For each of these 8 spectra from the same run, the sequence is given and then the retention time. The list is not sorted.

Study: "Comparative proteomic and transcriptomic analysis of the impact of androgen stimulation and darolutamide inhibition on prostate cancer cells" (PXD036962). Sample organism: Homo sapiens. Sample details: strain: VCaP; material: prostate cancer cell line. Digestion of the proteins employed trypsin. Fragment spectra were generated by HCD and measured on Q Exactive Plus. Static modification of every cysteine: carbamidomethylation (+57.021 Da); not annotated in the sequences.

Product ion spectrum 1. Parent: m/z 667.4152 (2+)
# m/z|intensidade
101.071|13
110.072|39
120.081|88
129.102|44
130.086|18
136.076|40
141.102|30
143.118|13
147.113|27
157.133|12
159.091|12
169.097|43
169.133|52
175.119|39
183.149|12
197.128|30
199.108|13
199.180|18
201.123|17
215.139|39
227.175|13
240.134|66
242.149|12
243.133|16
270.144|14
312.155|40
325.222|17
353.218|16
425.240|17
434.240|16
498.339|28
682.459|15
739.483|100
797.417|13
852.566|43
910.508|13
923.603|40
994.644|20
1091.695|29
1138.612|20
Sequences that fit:
1. LEPAALGALPLLR | 99%
Assigned peaks: y1 at 175.119; y4 at 498.339; y6 at 682.459; y7 at 739.483; y8 at 852.566; y9 at 923.603; y10 at 994.644; y11 at 1091.695; b2 at 243.133; a2 at 215.139; internal PAA at 240.134; internal ALG at 242.149; internal PAAL at 353.218
Eluted at 86.3 min

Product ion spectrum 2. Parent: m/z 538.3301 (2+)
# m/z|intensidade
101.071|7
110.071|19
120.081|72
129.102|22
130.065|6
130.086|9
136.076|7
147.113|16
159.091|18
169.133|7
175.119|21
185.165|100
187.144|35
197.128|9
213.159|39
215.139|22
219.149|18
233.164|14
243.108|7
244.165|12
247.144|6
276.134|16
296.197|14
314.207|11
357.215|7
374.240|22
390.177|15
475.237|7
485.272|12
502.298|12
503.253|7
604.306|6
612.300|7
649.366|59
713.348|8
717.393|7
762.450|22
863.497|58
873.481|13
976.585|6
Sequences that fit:
1. VLTLFQNIK | 99%
Assigned peaks: y1 at 147.113; y3 at 374.240; y4 at 502.298; y5 at 649.366; y6 at 762.450; y7 at 863.497; y8 at 976.585; b2 at 213.159; b3 at 314.207; y1-H2O at 129.102; y1-NH3 at 130.086; y3-NH3 at 357.215; y4-NH3 at 485.272; b3-H2O at 296.197; a2 at 185.165; internal LT-CO at 187.144; internal LT-H2O at 197.128; internal LT at 215.139; internal QN at 243.108; internal FQ at 276.134; internal FQN at 390.177; Imm-Q at 101.071; Imm-F at 120.081
Eluted at 72.8 min

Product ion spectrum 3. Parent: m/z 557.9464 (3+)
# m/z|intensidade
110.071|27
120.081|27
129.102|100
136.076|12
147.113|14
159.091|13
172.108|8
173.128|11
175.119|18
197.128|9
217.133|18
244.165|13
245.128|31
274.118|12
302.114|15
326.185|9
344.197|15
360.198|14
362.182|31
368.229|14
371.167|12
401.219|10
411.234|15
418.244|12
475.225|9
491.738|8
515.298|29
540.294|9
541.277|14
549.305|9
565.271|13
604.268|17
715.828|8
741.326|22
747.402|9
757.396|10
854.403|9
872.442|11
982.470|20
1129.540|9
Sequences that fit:
1. LKDWFGALHEDANR | 99%
Assigned peaks: y1 at 175.119; y3 at 360.198; y4 at 475.225; y5 at 604.268; y6 at 741.326; y6²⁺ at 371.167; y7 at 854.403; y9 at 982.470; y9²⁺ at 491.738; y10 at 1129.540; y10²⁺ at 565.271; y12²⁺ at 715.828; Imm-H at 110.071; Imm-F at 120.081; Imm-W at 159.091
Eluted at 57.5 min

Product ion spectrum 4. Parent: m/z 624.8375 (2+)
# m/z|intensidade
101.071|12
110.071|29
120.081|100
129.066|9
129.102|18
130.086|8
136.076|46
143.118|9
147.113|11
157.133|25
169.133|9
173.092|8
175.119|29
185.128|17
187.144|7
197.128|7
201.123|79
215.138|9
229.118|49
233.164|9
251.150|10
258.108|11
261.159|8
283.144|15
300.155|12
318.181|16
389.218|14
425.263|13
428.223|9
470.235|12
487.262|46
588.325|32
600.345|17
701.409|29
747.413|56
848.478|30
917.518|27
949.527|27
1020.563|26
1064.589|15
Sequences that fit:
1. DLATFLYHLR | 90%
Assigned peaks: y1 at 175.119; y3 at 425.263; y4 at 588.325; y5 at 701.409; y6 at 848.478; y7 at 949.527; y8 at 1020.563; b2 at 229.118; b3 at 300.155; a2 at 201.123; internal LA-CO at 157.133; internal AT at 173.092; internal LA at 185.128; internal FL-CO at 233.164; internal HL at 251.150; internal FL at 261.159; Imm-H at 110.071; Imm-F at 120.081; Imm-Y at 136.076
Eluted at 85.3 min

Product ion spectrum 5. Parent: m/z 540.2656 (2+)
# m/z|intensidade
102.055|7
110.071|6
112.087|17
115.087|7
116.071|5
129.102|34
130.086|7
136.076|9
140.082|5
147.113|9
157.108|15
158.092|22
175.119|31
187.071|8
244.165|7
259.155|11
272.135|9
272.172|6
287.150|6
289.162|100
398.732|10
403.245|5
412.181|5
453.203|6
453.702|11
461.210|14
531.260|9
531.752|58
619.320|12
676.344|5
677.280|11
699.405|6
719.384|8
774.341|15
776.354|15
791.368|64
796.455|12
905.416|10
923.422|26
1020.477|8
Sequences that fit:
1. RFVSEGDGGR | 99%
Assigned peaks: y1 at 175.119; y3 at 289.162; y5 at 461.210; y7 at 677.280; y8 at 776.354; y9 at 923.422; b3 at 403.245; b5 at 619.320; b6 at 676.344; b7 at 791.368; b9 at 905.416; y1-H2O at 157.108; y1-NH3 at 158.092; y3-NH3 at 272.135; y9-NH3²⁺ at 453.702; b2-NH3 at 287.150; b7-NH3 at 774.341; p-H2O²⁺ at 531.260; p-NH3²⁺ at 531.752; internal EG at 187.071; Imm-E at 102.055; Imm-R-NH3 at 112.087
Eluted at 21.3 min

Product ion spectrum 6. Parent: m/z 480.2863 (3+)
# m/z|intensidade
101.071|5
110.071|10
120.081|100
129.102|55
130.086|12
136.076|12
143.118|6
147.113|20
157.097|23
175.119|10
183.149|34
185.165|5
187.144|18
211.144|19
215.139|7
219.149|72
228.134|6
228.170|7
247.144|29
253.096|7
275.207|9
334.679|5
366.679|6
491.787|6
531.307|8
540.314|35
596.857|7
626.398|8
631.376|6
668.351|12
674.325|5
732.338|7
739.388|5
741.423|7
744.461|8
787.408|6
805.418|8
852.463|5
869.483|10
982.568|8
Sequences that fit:
1. FVLPLQDHTIKK | 99%
Assigned peaks: y1 at 147.113; y2 at 275.207; y5 at 626.398; y6 at 741.423; y7 at 869.483; y8 at 982.568; y8²⁺ at 491.787; y9²⁺ at 540.314; y10²⁺ at 596.857; b2 at 247.144; y1-H2O at 129.102; y1-NH3 at 130.086; y7-NH3 at 852.463; y9-H2O²⁺ at 531.307; a2 at 219.149; internal LP-CO at 183.149; internal TI-CO at 187.144; internal LP at 211.144; internal TI at 215.139; Imm-Q at 101.071; Imm-H at 110.071; Imm-F at 120.081
Eluted at 53.2 min

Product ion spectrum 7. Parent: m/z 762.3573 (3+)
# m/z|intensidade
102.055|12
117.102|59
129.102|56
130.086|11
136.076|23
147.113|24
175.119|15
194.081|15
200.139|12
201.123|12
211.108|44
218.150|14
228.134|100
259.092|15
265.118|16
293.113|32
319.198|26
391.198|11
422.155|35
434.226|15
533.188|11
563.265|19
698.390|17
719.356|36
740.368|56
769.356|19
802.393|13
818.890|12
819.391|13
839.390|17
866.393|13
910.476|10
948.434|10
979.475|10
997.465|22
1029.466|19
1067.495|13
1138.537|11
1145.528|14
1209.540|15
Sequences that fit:
1. VQYEEVAEKDDLM[+15.9949]GVEDTAK | 99%
Assigned peaks: y1 at 147.113; y2 at 218.150; y3 at 319.198; y4 at 434.226; y5 at 563.265; y7 at 719.356; y8 at 866.393; y9 at 979.475; y11 at 1209.540; y14²⁺ at 769.356; y15²⁺ at 818.890; y18²⁺ at 1029.466; b2 at 228.134; b3 at 391.198; b7 at 819.391; b8 at 948.434; y1-H2O at 129.102; y1-NH3 at 130.086; y2-NH3 at 201.123; y8-CH4SO at 802.393; y11-CH4SO at 1145.528; y18-CH4SO²⁺ at 997.465; b2-NH3 at 211.108; a2 at 200.139; internal EE at 259.092; internal YE-CO at 265.118; internal YE at 293.113; internal YEE at 422.155; Imm-E at 102.055; Imm-Y at 136.076
Eluted at 50.2 min

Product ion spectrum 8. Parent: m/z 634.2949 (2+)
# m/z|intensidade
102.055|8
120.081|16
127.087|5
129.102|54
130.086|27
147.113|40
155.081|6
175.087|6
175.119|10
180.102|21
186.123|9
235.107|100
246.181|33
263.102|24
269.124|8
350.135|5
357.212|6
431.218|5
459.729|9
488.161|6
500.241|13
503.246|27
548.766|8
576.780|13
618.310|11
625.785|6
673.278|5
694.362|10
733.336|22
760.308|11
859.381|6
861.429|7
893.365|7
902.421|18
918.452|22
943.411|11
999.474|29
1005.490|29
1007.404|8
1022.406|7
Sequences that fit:
1. DFSGKDNEEVK | 99%
Assigned peaks: y1 at 147.113; y2 at 246.181; y5 at 618.310; y6 at 733.336; y7 at 861.429; y7²⁺ at 431.218; y8 at 918.452; y8²⁺ at 459.729; y9 at 1005.490; y9²⁺ at 503.246; y10²⁺ at 576.780; b2 at 263.102; b3 at 350.135; b8 at 893.365; b9 at 1022.406; y1-H2O at 129.102; y1-NH3 at 130.086; y3-H2O at 357.212; a2 at 235.107; p-NH3²⁺ at 625.785; internal GK at 186.123; internal DNEE at 488.161; Imm-E at 102.055; Imm-F at 120.081
Eluted at 24.0 min